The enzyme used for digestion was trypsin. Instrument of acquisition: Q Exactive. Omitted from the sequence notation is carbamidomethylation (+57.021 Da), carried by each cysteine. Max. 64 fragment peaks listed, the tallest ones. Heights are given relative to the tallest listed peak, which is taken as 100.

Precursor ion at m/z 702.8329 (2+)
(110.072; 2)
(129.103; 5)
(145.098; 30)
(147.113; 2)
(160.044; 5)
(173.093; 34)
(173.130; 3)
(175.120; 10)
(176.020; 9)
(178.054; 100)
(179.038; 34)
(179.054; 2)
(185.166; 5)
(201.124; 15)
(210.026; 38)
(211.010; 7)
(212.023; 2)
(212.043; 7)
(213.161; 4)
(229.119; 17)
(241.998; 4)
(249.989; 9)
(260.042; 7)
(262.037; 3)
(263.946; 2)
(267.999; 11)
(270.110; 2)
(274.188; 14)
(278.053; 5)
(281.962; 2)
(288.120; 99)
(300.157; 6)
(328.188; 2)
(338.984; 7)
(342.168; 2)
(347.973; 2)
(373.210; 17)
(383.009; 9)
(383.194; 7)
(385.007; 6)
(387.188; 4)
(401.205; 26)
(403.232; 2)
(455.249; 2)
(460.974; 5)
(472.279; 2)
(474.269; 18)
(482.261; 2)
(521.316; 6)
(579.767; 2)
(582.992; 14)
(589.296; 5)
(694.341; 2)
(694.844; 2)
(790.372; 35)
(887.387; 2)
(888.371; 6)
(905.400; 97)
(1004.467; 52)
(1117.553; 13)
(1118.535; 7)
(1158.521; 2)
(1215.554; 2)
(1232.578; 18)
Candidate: TADLVDSNDAEVR, probability 99%
Chemical formula: C56H93N17O25
Calculated monoisotopic mass: 1403.6529 Da
Matched intensity: 62%
Backbone bonds with an ion: 10 of 12
Precursor neutral mass: 1403.651 Da
Annotated peaks:
- 145.098: a2
- 173.093: b2
- 175.120: y1
- 185.166: internal LV-CO
- 201.124: internal DL-CO
- 213.161: internal LV
- 229.119: internal DL
- 270.110: b3-H2O
- 274.188: y2
- 288.120: b3
- 300.157: internal ADL
- 328.188: internal DLV
- 373.210: a4
- 383.194: b4-H2O
- 401.205: b4
- 403.232: y3
- 474.269: y4
- 482.261: b5-H2O
- 589.296: y5
- 790.372: y7
- 887.387: y8-H2O
- 888.371: y8-NH3
- 905.400: y8
- 1004.467: y9
- 1117.553: y10
- 1215.554: y11-NH3
- 1232.578: y11